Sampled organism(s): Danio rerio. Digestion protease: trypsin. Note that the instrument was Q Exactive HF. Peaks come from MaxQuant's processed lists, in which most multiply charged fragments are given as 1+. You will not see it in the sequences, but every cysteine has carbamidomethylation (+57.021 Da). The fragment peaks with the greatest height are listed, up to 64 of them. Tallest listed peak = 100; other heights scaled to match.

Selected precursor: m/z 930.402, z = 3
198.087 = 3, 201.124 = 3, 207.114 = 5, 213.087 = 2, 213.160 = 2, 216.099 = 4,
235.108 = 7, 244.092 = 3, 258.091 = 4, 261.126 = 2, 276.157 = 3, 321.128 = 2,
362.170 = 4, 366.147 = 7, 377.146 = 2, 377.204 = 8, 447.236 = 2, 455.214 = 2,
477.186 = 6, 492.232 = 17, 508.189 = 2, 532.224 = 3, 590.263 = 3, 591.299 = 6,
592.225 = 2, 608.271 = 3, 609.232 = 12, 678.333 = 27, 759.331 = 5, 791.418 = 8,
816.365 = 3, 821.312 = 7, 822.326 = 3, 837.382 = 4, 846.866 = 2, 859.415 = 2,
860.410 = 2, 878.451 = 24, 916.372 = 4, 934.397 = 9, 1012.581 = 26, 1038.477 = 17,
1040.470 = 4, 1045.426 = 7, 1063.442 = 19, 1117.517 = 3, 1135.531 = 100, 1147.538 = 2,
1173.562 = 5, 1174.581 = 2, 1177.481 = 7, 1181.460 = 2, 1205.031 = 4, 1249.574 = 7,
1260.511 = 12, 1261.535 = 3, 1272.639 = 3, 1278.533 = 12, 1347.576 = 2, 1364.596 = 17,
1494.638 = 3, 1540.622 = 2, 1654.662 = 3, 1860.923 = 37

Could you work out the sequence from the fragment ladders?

Precursor m/z 930.402 at 3+ works out to 2788.184 Da neutral mass.

y ions in order from the C-terminus, measured from water plus a proton (19.018):
y2 276.157: +257.139 = possibly E + K, or R + T (order not shown)
y3 377.204: +101.047 = T
y4 492.232: +115.028 = D
y5 591.299: +99.067 = V
y6 678.333: +87.034 = S
y7 791.418: +113.085 = L/I
y8 878.451: +87.033 = S
y9 1038.477: +160.026 = C(+57.02)
y10 1135.531: +97.054 = P
y11 1249.574: +114.043 = N
y12 1364.596: +115.022 = D
Remainder from the last y ion to MH+: 1424.60 = residues left unassigned

Take a proton (1.007) as the start and read the b series from the N-terminus:
b 362.170: +361.163 = residues left unassigned
b 609.232: +247.062 = possibly C(+57.02) + S (order not shown)
b 821.312: +212.080 = possibly D + P (order not shown)
b 934.397: +113.085 = L/I
b 1063.442: +129.045 = E
b 1177.481: +114.039 = N
b 1278.533: +101.052 = T
b 1540.622: +262.089 = possibly D + F, or M + M (order not shown)
b 1654.662: +114.040 = N

Joining the ladders at b 1278.533 and y 1364.596: 147.07 = F

That gives [361.163 Da][247.062 Da][212.080 Da]LENTFDNPCSLSVDT[257.139 Da]; these steps do not settle the rest. L = Leu or Ile.

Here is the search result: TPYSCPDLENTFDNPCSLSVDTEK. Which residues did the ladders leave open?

TPY weighs 361.164, for the gap of 361.163.
SC[Carbamidomethyl] weighs 247.063, for the gap of 247.062.
PD weighs 212.080, for the gap of 212.080.
EK weighs 257.138, for the gap of 257.139.
Whole peptide: calculated 2788.184 Da, measured 2788.184.

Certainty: 98%
Matched peaks: 198.087 internal NT-H2O; 201.124 internal SL; 213.087 internal PD; 216.099 internal NT; 244.092 internal EN; 258.091 internal CP; 261.126 internal PY; 276.157 y2+; 362.170 b3+; 377.146 internal FDN; 377.204 y3+; 455.214 internal PDLE; 492.232 y4+; 508.189 internal PYSC; 591.299 y5+; 609.232 b5+; 678.333 y6+; 791.418 y7+; 821.312 b7+; 878.451 y8+; 916.372 b8-H2O+; 934.397 b8+; 1038.477 y9+; 1045.426 b9-H2O+; 1063.442 b9+; 1117.517 y10-H2O+; 1135.531 y10+; 1177.481 b10+; 1249.574 y11+; 1260.511 b11-H2O+; 1278.533 b11+; 1347.576 y12-NH3+; 1364.596 y12+; 1494.638 y13-NH3+; 1540.622 b13+; 1654.662 b14+